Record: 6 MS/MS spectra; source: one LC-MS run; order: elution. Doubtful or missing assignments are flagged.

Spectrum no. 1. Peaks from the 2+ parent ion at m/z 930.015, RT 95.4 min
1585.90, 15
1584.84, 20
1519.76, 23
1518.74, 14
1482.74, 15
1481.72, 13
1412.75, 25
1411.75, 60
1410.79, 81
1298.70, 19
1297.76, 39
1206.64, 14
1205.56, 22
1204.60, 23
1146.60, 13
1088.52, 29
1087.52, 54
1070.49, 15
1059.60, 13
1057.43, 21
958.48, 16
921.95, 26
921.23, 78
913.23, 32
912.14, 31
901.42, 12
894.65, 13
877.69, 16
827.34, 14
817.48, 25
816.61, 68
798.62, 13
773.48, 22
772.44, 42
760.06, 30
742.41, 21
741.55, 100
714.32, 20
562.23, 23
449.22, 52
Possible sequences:
* NILGGTVFREPIIC[+71.0371]QK (confidence 75%)
* none of these (confidence 25%)
Marked peaks:
ion	m/z
y3+	449.22
y4+	562.23
y13++	760.06
y6+	772.44
y6+ 13C	773.48
y14++	816.61
y7+	901.42
parent-H2O++	921.23
parent-NH3++	921.95
b9+	958.48
y8+	1057.43
a10+	1059.60
b10-NH3+	1070.49
b10+	1087.52
b10+ 13C	1088.52
y9+	1204.60
b12+	1297.76
b12+ 13C	1298.70
b13+	1410.79
b13+ 13C	1411.75
y13+	1518.74
b14+	1584.84
b14+ 13C	1585.90

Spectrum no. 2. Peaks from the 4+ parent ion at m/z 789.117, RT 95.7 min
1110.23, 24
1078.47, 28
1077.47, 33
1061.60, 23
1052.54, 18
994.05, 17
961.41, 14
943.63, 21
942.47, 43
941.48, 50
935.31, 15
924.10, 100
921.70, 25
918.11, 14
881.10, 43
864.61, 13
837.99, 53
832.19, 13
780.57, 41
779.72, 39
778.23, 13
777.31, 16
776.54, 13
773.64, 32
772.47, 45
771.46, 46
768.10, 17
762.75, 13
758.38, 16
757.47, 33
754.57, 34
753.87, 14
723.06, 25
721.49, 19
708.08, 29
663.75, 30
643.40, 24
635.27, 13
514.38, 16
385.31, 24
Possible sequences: unknown

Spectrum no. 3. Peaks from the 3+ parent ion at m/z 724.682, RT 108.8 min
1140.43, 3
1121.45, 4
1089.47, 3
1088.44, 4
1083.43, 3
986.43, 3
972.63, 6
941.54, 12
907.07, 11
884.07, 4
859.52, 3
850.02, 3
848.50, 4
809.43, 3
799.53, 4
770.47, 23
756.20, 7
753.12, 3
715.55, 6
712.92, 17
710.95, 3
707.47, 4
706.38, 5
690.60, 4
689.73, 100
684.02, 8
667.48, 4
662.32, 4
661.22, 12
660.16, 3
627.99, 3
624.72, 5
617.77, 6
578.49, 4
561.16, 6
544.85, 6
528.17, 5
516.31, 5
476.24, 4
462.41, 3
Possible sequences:
* QIGGVVLAN[+0.9840]AC[+57.0215]GPC[+57.0215]IGQWDR (confidence 55%)
* QIGGVVLANAC[+57.0215]GPC[+57.0215]IGQWDR selected as M+1 (confidence 20%)
* Q[+0.9840]IGGVVLANAC[+57.0215]GPC[+57.0215]IGQWDR (confidence 5%)
* none of these (confidence 20%)
Marked peaks, taking the likeliest candidate:
ion	m/z
y3+	476.24
y10++	624.72
y5+	661.22
y5+ 13C	662.32
b7+	667.48
y15++	859.52
y9+	1088.44
y9+ 13C	1089.47

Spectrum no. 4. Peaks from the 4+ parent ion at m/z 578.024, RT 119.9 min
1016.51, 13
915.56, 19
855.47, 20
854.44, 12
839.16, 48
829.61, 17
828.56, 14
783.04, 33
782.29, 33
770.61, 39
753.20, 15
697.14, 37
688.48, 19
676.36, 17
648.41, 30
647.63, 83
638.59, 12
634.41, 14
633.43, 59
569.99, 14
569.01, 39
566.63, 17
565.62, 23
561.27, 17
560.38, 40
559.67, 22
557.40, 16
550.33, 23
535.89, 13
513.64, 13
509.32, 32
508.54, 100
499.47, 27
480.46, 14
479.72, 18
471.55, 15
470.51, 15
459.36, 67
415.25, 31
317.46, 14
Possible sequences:
* LHGDSPYFVMFGPDIC[+71.0371]GPGTK (confidence 40%)
* none of these (confidence 60%)
Marked peaks:
ion	m/z
y6++	317.46
y5+	459.36
y10-H2O++	499.47
y10++	508.54
b10-H2O++	565.62
y6+	633.43
y6+ 13C	634.41
y12++	647.63
b12++	676.36
y13++	697.14
y14++ or b7+	770.61
b14++	782.29
b15++	839.16
b9+	1016.51

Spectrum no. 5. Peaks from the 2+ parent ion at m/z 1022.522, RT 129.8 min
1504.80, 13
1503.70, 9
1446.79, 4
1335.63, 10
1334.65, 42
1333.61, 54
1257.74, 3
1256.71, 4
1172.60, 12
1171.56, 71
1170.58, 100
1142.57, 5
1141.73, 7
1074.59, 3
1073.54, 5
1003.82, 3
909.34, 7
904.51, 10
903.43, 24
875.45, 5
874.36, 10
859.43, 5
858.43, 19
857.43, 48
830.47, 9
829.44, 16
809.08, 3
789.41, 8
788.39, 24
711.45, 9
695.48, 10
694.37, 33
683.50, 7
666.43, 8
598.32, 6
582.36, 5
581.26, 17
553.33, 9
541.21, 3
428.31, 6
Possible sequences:
* [+57.0215]-GIAELGIYPAVDPLDSNSR (confidence 70%)
* none of these (confidence 30%)
Marked peaks:
ion	m/z
b4+	428.31
b5+	541.21
b6-NH3+	581.26
b6-NH3+ 13C	582.36
b6+	598.32
a7+	683.50
b7+	711.45
y7+	788.39
y7+ 13C	789.41
y15++	809.08
b8+	874.36
b8+ 13C	875.45
y8+	903.43
y8+ 13C	904.51
y10+	1073.54
y10+ 13C	1074.59
b11+	1141.73
b11+ 13C	1142.57
y11+	1170.58
y11+ 13C	1171.56
b12+	1256.71
b12+ 13C	1257.74
y12+	1333.61
y12+ 13C	1334.65
y13+	1446.79
y14+	1503.70

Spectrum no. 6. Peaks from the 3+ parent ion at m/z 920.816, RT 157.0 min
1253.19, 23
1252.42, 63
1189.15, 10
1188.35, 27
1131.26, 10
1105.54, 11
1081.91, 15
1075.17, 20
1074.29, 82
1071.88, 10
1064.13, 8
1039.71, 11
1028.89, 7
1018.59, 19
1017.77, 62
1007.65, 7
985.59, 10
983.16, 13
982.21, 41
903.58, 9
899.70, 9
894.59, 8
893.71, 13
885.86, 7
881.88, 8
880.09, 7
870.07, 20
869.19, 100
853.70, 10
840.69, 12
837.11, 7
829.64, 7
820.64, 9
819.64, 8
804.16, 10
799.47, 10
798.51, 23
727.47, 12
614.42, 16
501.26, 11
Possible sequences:
* [+57.0215]-SLQDIIAILGM[+15.9949]DELSEEDKLTVVR (confidence 35%)
* none of these (confidence 65%)
Marked peaks:
ion	m/z
b4+	501.26
b5+	614.42
b6+	727.47
b7+	798.51
b7+ 13C	799.47
b15++	837.11
y14++	840.69
y15++	869.19
y17++	982.21
b9-NH3+	1007.65
y18++	1017.77
y19++	1074.29
y21++	1188.35
y22++	1252.42

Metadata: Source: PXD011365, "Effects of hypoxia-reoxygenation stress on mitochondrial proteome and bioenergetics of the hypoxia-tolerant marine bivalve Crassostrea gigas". The sample was sourced from Magallana gigas. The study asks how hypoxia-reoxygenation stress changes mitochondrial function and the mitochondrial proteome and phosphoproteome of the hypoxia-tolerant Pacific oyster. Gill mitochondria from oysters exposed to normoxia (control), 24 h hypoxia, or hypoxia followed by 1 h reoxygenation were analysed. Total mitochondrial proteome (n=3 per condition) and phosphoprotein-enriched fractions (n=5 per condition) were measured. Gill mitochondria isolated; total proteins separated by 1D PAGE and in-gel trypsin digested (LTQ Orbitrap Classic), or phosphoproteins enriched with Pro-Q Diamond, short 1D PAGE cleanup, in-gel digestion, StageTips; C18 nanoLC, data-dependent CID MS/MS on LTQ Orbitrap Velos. Conditions of this sample: material: gill mitochondria; extract: phosphoprotein-enriched mitochondrial proteins. Digested with trypsin. How were the ions fragmented? By CID. Low-resolution MS/MS; allow 0.5 m/z on fragment masses.